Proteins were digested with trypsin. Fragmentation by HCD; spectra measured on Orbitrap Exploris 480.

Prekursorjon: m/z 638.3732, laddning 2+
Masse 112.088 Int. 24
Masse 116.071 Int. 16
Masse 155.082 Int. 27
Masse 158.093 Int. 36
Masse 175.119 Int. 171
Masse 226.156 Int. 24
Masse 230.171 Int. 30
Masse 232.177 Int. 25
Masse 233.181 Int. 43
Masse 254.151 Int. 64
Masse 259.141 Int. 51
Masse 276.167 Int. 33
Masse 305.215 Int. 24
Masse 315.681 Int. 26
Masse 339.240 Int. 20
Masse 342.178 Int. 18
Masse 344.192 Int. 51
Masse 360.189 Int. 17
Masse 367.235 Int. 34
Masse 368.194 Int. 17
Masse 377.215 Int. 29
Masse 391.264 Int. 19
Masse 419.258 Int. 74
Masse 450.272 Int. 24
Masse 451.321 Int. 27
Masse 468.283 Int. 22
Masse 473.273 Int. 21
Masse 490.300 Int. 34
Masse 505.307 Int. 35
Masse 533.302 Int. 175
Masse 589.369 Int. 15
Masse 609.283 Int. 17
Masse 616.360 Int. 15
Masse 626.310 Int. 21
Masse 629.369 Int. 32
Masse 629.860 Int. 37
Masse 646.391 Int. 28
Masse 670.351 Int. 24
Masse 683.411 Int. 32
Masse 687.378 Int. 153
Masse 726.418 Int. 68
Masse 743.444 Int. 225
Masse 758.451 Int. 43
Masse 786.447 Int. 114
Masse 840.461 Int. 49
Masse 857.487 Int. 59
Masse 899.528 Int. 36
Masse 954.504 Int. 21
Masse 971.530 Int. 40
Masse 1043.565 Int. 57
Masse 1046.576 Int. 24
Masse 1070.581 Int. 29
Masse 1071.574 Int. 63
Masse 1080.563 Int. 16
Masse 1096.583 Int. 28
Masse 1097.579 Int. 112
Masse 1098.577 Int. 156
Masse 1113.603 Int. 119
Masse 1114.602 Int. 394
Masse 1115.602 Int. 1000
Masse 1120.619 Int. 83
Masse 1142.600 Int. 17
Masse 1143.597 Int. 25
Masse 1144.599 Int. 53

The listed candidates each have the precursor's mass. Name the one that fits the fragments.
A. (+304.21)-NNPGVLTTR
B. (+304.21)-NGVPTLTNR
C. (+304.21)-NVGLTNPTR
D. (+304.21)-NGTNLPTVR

(+304.21)-NNPGVLTTR, candidate A. Count the b and y ions that match: 13 for A, 3 for B, 4 for C and 3 for D.

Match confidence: 0.99
Fragment annotation:
* 112.088 = imm. R-NH3
* 158.093 = y1-NH3
* 175.119 = y1
* 254.151 = int PGV
* 259.141 = y2-NH3
* 276.167 = y2
* 305.215 = intact tag
* 360.189 = y3-NH3
* 367.235 = int PGVL
* 368.194 = int NPGV
* 377.215 = y3
* 391.264 = a1
* 419.258 = b1
* 468.283 = int PGVLT
* 473.273 = y4-NH3
* 490.300 = y4
* 505.307 = a2
* 533.302 = b2
* 589.369 = y5
* 629.369 = p-H2O(2+)
* 629.860 = p-NH3(2+)
* 646.391 = y6
* 670.351 = b4-NH3
* 687.378 = b4
* 726.418 = y7-NH3
* 743.444 = y7
* 758.451 = a5
* 786.447 = b5
* 840.461 = y8-NH3
* 857.487 = y8
* 899.528 = b6